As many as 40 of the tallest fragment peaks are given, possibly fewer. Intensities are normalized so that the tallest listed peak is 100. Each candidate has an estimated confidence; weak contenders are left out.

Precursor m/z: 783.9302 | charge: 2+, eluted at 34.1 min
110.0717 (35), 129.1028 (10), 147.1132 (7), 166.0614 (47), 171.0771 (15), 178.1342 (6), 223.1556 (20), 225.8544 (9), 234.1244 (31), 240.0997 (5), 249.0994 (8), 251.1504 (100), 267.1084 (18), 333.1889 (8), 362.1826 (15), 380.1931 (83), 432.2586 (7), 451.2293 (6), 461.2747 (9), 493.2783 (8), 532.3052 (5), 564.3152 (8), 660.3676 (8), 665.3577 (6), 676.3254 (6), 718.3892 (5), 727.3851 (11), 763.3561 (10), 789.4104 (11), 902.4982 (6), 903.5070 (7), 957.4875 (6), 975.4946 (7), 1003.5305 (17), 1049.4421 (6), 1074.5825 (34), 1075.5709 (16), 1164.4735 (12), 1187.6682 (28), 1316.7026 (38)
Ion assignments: 147.11 y1 | 461.27 y4 | 532.31 y5 | 660.37 y6 | 789.41 y7 | 902.50 y8 | 1003.53 y9 | 1074.58 y10 | 1187.67 y11 | 1316.70 y12 | 727.39 y13 2+ | 251.15 b2 | 380.19 b3 | 493.28 b4 | 564.32 b5 | 665.36 b6 | 129.10 y1-H2O | 718.39 y13-H2O 2+ | 362.18 b3-H2O | 223.16 a2 | 249.10 int. HE-H2O | 267.11 int. HE | 451.23 int. HEIA | 110.07 Imm-H | 903.51 y8 13C
Top candidate: IHEIATIEQANSIK - secure
Mods: none
Elemental formula: C68H115N19O23
Precursor error: +2.9 ppm
Share of listed intensity explained: 73%
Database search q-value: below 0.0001
Observed mass: 1565.846 Da
Order taken from the database: N11-I13

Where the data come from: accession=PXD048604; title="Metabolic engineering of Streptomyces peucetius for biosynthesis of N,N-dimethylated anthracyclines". The sample was sourced from Streptomyces peucetius subsp. caesius. Cleaved with trypsin. The measurements used Q Exactive HF as the mass spectrometer and HCD for fragmentation.